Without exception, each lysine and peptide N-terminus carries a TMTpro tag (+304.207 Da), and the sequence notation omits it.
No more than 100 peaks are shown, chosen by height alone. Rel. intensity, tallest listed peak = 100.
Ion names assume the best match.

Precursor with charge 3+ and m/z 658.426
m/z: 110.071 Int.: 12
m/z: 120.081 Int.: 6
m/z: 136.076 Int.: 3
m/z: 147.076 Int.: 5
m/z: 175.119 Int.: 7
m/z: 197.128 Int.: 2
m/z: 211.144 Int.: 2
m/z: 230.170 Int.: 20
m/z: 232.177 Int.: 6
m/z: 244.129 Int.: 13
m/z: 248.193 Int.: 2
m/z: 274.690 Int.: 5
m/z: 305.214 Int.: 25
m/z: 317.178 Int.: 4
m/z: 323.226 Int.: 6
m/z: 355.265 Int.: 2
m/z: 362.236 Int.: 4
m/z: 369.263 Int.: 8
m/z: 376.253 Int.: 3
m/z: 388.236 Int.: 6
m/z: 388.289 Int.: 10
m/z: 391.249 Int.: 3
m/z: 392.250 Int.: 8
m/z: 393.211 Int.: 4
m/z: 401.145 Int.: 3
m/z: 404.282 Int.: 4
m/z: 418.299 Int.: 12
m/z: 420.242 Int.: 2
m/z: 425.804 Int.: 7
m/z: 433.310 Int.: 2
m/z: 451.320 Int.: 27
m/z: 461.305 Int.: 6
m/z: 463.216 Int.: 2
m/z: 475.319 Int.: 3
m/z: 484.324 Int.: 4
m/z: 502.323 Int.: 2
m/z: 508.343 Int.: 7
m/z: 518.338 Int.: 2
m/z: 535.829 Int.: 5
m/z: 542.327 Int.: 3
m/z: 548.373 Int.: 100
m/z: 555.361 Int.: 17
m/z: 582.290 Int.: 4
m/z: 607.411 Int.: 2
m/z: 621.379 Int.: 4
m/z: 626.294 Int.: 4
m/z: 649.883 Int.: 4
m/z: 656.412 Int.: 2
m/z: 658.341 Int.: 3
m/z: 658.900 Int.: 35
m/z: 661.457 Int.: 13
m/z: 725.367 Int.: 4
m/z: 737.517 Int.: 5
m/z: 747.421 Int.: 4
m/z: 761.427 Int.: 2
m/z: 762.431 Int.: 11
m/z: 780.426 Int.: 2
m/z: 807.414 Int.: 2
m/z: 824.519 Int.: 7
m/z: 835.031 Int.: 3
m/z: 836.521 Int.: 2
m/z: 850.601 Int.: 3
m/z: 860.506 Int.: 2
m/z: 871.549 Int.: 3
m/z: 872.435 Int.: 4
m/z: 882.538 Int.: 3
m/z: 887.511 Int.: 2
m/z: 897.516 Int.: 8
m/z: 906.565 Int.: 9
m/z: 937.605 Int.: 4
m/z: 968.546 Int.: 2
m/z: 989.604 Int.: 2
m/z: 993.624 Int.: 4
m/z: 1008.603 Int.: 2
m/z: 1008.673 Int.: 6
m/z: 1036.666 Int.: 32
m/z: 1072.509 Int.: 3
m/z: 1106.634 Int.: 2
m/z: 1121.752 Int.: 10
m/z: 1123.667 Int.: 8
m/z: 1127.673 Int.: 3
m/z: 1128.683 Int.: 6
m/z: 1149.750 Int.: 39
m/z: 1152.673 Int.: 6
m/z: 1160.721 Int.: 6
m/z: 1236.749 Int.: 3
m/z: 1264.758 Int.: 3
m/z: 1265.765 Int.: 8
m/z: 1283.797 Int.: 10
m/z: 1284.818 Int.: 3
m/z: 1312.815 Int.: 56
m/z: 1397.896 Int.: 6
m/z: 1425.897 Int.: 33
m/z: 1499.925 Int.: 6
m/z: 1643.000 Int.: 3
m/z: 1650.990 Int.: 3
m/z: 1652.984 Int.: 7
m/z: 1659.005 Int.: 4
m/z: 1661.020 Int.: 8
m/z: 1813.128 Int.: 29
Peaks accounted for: 451.320 = y1 +K, 548.373 = y2 +P, 274.690 = y2^2, 661.457 = y3 +L, 824.519 = y4 +Y, 937.605 = y5 +L, 1123.667 = y7 +GE, 1236.749 = y8 +I, 737.517 = b1 +K, 369.263 = b1^2, 850.601 = b2 +I, 425.804 = b2^2, 1036.666 = b4 +GE, 1149.750 = b5 +L, 1312.815 = b6 +Y, 1425.897 = b7 +L, 433.310 = y1-H2O, 1106.634 = y7-NH3, 1008.673 = a4, 1121.752 = a5, 1284.818 = a6, 1397.896 = a7, 211.144 = internal LP, 463.216 = internal GELY, 136.076 = imm Y, 305.214 = whole tag
Sequence: KIGELYLPK 99%
PTMs: only the fixed ones
Formula: C75[13C]21H160N14[15N]6O22
Monoisotopic mass: 1972.2543 Da
From protein: Serine protease inhibitor A3M (Serpina3m, Q03734)
Residues: 305-313
Neutral mass: 1972.256 Da

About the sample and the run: Source organism: Mus musculus. The sample: strain: C57BL/6J; genotype: wild type; mixed in run: ages 6, 15, 24 and 30 months. Proteolytic enzyme: trypsin. These spectra were measured on Orbitrap Fusion Lumos.